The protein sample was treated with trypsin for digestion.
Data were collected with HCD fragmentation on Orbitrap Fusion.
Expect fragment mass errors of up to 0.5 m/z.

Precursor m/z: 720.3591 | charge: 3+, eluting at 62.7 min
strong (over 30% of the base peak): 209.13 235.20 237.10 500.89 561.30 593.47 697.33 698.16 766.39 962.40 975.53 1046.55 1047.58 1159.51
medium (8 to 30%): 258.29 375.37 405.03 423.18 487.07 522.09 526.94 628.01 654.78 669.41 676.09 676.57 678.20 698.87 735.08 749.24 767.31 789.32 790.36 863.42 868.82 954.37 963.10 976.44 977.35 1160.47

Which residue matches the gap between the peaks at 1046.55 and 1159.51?
The residue matching the gap of 112.96 is leucine or isoleucine (L/I), residue mass 113.08.

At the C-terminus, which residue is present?
R = arginine.

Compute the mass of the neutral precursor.
Taking the proton mass 1.00728 off the m/z and then multiplying by 3 gives 2158.055 Da.

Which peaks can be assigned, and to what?
209.13 = a2 | 237.10 = b2 | 375.37 = y3 | 423.18 = b3 | 500.89 = b8++ | 561.30 = y5 | 697.33 = y12++ | 766.39 = b6 | 767.31 = b6 iso1 | 789.32 = y7 | 863.42 = b7 | 868.82 = y15++ | 962.40 = y16++ | 975.53 = y8 | 976.44 = y8 iso1 | 1046.55 = y9 | 1047.58 = y9 iso1 | 1159.51 = y10 | 1160.47 = y10 iso1

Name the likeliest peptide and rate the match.
HVWVEDPHLAWIDGEVTR (prob. 0.99)

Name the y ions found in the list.
y3, y5, y7, y8, y9, y10, y12, y15 and y16.

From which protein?
Myosin-5 (XI-1, Q39160), residues 11 to 28 (other genes whose proteins hold it: 1).

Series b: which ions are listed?
b2, b3, b6, b7 and b8.